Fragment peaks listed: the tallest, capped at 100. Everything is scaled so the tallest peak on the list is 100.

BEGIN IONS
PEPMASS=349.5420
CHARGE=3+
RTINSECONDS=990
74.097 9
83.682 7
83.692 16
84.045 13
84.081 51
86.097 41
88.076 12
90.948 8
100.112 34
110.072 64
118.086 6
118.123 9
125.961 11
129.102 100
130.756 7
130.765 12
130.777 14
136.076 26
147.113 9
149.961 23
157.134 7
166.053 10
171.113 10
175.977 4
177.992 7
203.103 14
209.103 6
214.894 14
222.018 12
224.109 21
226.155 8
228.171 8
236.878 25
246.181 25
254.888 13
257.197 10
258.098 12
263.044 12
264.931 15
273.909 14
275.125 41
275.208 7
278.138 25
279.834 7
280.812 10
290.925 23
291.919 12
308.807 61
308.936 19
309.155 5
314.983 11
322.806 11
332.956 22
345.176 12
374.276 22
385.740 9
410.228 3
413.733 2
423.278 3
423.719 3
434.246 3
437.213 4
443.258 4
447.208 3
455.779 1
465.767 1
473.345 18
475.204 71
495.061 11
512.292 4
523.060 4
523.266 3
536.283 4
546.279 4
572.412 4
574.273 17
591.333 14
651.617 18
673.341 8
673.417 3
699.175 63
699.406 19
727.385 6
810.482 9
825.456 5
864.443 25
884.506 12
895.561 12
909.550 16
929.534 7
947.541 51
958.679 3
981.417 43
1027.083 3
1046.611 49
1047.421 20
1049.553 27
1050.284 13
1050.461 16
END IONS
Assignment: HHAEVVKKV
Conf.: 0.99
Mass error: +0.9 ppm | Backbone bonds with an ion: 7 of 8 | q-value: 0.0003
Fragment annotation:
118.086	y1
246.181	y2
374.276	y3
473.345	y4
572.412	y5
909.550	y8
275.125	b2
475.204	b4
574.273	b5
673.341	b6
929.534	b8
228.171	y2-H2O
447.208	a4
546.279	a5
1046.611	prec
84.045	Imm-E-H2O
84.081	Imm-K-NH3
110.072	Imm-H

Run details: Sample from Homo sapiens. Conditions of this sample: material: lung tumor tissue; clinical group: non-small cell lung carcinoma; extract: MHC class I immunoprecipitation (W6/32), eluted peptides. The peptides went into the measurement without being digested by a protease. Source instrument: orbitrap.